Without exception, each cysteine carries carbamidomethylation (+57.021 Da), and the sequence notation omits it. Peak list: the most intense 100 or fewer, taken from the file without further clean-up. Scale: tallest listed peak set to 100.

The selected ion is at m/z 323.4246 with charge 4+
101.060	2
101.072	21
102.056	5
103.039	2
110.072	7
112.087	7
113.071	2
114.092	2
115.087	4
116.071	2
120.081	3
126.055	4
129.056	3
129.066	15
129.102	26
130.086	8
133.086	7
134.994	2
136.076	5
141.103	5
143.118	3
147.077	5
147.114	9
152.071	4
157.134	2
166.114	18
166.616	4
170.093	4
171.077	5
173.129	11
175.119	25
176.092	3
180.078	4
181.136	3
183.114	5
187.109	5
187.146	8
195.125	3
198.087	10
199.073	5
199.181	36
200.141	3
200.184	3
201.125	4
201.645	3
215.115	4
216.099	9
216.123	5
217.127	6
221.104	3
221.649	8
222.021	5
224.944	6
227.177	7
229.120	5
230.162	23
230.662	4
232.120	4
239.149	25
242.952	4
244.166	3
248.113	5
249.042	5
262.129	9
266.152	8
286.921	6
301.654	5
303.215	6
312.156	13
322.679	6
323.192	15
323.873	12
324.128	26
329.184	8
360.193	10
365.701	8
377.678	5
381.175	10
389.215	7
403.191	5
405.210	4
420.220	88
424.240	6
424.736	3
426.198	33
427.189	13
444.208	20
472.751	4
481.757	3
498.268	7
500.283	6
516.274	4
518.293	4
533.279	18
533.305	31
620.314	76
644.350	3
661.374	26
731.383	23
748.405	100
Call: QSLDVSSDRRK (99%)
Modified residues: none
Bonds covered: 8 of 10
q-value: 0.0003
Annotation: [(748.41, "y6"), (426.20, "b4-H2O"), (661.37, "y5"), (129.10, "y1-H2O"), (731.38, "y6-NH3"), (230.16, "y3²⁺"), (101.07, "a1"), (444.21, "b4"), (312.16, "b3-NH3"), (427.19, "b4-NH3"), (198.09, "b2-H2O"), (147.11, "y1"), (216.10, "b2"), (365.70, "y6-H2O²⁺"), (329.18, "b3"), (221.65, "y3-NH3²⁺"), (130.09, "y1-NH3"), (112.09, "R-NH3 immonium"), (424.24, "y7²⁺"), (303.22, "y2"), (199.07, "b2-NH3"), (230.66, "y3²⁺+i"), (472.75, "y8-H2O²⁺"), (644.35, "y5-NH3"), (481.76, "y8²⁺")]

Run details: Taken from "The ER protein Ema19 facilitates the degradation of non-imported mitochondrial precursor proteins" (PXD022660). Species listed for the study: Chlamydomonas reinhardtii and Saccharomyces cerevisiae. Recorded for this sample: material: cell lysate; medium: full medium with 2% glucose; extract: GFP-Trap co-immunoprecipitation, on-bead tryptic digest. Digestion was done with trypsin. Instrument: Q Exactive HF. Fragments with a clear isotope pattern were recalculated as singly charged ions.